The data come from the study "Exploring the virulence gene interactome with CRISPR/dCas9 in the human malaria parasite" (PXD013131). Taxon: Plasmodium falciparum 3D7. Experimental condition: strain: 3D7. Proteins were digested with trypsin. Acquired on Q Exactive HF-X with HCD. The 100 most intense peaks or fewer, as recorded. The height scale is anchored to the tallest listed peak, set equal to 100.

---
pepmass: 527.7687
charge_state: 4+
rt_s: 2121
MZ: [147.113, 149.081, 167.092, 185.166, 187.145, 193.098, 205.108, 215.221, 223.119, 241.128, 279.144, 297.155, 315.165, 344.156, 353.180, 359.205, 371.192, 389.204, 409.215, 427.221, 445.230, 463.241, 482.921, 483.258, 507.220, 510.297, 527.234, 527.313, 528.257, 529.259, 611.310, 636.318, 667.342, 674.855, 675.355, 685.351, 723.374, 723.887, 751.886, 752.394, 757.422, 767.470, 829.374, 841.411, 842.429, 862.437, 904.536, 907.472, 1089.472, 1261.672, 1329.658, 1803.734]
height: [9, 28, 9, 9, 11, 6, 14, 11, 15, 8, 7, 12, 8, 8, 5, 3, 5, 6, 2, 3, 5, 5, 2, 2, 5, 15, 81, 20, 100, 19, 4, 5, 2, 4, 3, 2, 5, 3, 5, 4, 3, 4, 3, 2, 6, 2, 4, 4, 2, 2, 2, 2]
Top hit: NSAAYVGPSNNEHAISHVLK
Conf.: 99%
Formula: C91H142N28O30 | Calculated mass: 2107.0447 Da | Precursor error: +0.5 ppm | Matched intensity: 12% | Cleavages seen: 10 of 19 | Source protein: Haloacid dehalogenase-like hydrolase (PF3D7_1033400, Q8IJ74) | Neutral mass: 2107.046 Da
Annotation:
147.113 → y1
767.470 → y7
904.536 → y8
1261.672 → y11
674.855 → y12++
723.374 → y13++
751.886 → y14++
636.318 → y18+++
344.156 → b4
507.220 → b5
829.374 → b9-H2O
675.355 → y12++ 13C
752.394 → y14++ 13C